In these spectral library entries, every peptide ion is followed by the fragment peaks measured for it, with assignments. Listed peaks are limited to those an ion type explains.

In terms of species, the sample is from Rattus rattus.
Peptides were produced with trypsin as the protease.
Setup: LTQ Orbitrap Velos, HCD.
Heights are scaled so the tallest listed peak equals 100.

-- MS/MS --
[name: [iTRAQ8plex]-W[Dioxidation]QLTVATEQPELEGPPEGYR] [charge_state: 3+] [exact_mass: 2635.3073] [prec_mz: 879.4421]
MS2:
{101.071, 24} <imm. Q>
{102.055, 24} <imm. E>
{127.087, 15} <internal GP-CO>
{136.076, 15} <imm. Y>
{155.081, 32} <internal GP>
{158.091, 11} <y1-NH3>
{175.119, 43} <y1>
{199.108, 59} <internal PE-CO>
{203.104, 18} <internal TE-CO>
{209.092, 12} <internal PE-H2O>
{227.102, 98} <internal PE>
{231.098, 17} <internal TE>
{266.114, 9} <internal EGP-H2O>
{284.123, 21} <internal EGP>
{305.208, 11} <cleaved tag>
{324.155, 12} <internal PPE>
{340.187, 20} <internal PEL>
{381.174, 11} <internal EGPP>
{395.203, 41} <y3>
{523.279, 87} <b1>
{621.298, 18} <y5>
{623.342, 25} <a2>
{651.336, 100} <b2>
{718.349, 37} <y6>
{736.430, 22} <a3>
{758.343, 13} <y7-NH3>
{764.420, 51} <b3>
{775.369, 87} <y7>
{847.456, 80} <b4-H2O>
{865.468, 60} <b4>
{904.415, 28} <y8>
{964.534, 31} <b5>
{1017.489, 22} <y9>
{1035.571, 11} <b6>
{1036.561, 10} <b6 M+1>
{1243.587, 29} <y11>
{1244.596, 33} <y11 M+1>
Match probability: 90%